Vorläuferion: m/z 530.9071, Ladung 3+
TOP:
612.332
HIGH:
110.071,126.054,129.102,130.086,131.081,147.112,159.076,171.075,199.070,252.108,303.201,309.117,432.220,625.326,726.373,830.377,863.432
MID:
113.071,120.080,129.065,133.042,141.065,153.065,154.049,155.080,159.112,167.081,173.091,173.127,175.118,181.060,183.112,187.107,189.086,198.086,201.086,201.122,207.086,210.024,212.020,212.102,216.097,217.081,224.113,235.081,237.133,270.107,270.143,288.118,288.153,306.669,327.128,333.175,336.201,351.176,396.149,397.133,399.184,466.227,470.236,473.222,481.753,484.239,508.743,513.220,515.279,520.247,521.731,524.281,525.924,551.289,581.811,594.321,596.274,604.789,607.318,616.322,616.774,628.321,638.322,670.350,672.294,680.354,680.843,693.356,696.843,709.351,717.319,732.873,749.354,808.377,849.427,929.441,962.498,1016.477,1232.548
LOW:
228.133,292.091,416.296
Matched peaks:
y1 +K 147.112
y3 +GE 333.175
y4 +H 470.236
y6 +SL 670.350
y7 +C[Carbamidomethyl] 830.377
y8 +V 929.441
y9 +S 1016.477
y9^2 508.743
y11 +SE 1232.548
y11^2 616.774
b2 +AS 159.076
y1-18 129.102
y1-17 130.086
y12-18^2 672.294
b2-18 141.065
b3-18 212.102
a2 131.081
int. SAE-18 270.107
int. SAE 288.118
H immonium 110.071
C(cam) immonium 133.042
Candidate: ASAESESVC[Carbamidomethyl]SLHGEK
Estimated probability: 99%
Alternatives: none found
Chemical formula: C63H103N19O27S; Calculated monoisotopic mass: 1589.6992 Da; Explained intensity: 25%

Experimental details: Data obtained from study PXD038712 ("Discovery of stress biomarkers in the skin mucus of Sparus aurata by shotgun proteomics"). The sample is from Sparus aurata. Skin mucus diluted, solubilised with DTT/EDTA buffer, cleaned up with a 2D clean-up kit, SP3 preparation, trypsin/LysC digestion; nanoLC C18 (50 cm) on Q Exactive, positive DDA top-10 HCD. Sample details: material: skin mucus; treatment: hypoxia. The proteins had been digested by trypsin. The mass spectrometer used for acquisition was Q Exactive.